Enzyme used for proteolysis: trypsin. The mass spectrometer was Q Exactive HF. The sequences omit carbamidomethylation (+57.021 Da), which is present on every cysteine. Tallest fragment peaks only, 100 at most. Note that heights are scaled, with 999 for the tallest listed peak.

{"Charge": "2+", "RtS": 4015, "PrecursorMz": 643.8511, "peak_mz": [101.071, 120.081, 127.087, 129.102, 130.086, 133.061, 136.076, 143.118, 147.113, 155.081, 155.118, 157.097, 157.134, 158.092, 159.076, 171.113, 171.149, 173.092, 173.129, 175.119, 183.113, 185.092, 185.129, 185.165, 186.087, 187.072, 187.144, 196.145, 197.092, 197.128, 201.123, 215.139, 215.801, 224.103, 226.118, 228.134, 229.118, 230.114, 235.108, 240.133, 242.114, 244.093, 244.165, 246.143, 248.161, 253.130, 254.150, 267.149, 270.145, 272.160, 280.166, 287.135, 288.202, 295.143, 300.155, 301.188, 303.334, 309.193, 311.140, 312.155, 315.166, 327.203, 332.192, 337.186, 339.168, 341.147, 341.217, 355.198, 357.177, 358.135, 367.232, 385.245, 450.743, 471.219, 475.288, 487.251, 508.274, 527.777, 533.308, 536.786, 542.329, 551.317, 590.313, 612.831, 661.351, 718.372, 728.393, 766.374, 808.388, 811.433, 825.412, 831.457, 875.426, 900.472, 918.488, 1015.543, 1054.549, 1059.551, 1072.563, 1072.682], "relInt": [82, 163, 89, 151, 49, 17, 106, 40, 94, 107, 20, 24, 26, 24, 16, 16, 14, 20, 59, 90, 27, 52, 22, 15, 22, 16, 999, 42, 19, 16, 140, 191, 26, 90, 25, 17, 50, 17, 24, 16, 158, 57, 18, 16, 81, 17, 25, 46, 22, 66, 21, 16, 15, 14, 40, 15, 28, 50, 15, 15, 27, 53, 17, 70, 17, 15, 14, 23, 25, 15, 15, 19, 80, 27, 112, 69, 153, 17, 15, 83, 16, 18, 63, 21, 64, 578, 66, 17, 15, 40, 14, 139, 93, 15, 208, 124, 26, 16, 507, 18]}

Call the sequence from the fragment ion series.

The precursor at m/z 643.8511 with charge 2+ has a neutral mass of 1285.688 Da.

y series, read from the C-terminus, beginning at water plus a proton (19.018):
y1 147.113: +128.095 = K
y2 248.161: +101.048 = T
y4 475.288: +227.127 = maybe A + R, or L/I + N, or Q + V; order not shown
y5 590.313: +115.025 = D
y6 661.351: +71.038 = A
y7 718.372: +57.021 = G
y8 831.457: +113.085 = L/I
y9 918.488: +87.031 = S
y10 1015.543: +97.055 = P
y11 1072.563: +57.020 = G
Gap from the last y ion to MH+: 214.13 = maybe L/I + T; order not shown

Here is the b series, read from the N-terminus and starting from a proton (1.007):
b2 215.139: +214.132 = maybe L/I + T; order not shown
b3 272.160: +57.021 = G

These singly charged ions give only part of the sequence: <gap 214.132>GPSLGAD<gap 227.127>TK. L is written for L/I.

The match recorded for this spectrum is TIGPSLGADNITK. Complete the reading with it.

214.132 Da is TI, whose residues add up to 214.132.
227.127 Da is NI, whose residues add up to 227.127.
Calculated mass 1285.688 Da; observed 1285.688 Da.

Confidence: almost certain
Marked peaks: a2+ = 187.144 | y7+ = 718.372 | y11+ = 1072.563 | y9+ = 918.488 | b2+ = 215.139 | int. GPS = 242.114 | y10++ = 508.274 | y1-H2O+ = 129.102 | int. SL = 201.123 | y8+ = 831.457 | y10+ = 1015.543 | y4+ = 475.288 | int. GP = 155.081 | y1+ = 147.113 | int. GPS-H2O = 224.103 | int. GP-CO = 127.087 | y11++ = 536.786 | y2+ = 248.161 | y9-H2O++ = 450.743 | b3+ = 272.160 | y6+ = 661.351 | y5+ = 590.313 | int. SL-CO = 173.129 | int. GAD = 244.093 | int. PS = 185.092 | y1-NH3+ = 130.086 | int. IG-CO = 143.118 | int. SL-H2O = 183.113 | y11-H2O+ = 1054.549 | int. LGAD = 357.177 | b3-H2O+ = 254.150 | int. PS-CO = 157.097 | int. IGPS = 355.198 | a3+ = 244.165 | b6-H2O+ = 551.317 | y11-H2O++ = 527.777 | int. NI = 228.134 | int. IG = 171.113 | b2-H2O+ = 197.128 | int. AD = 187.072 | int. AD-CO = 159.076 | y9-H2O+ = 900.472 | int. GADN = 358.135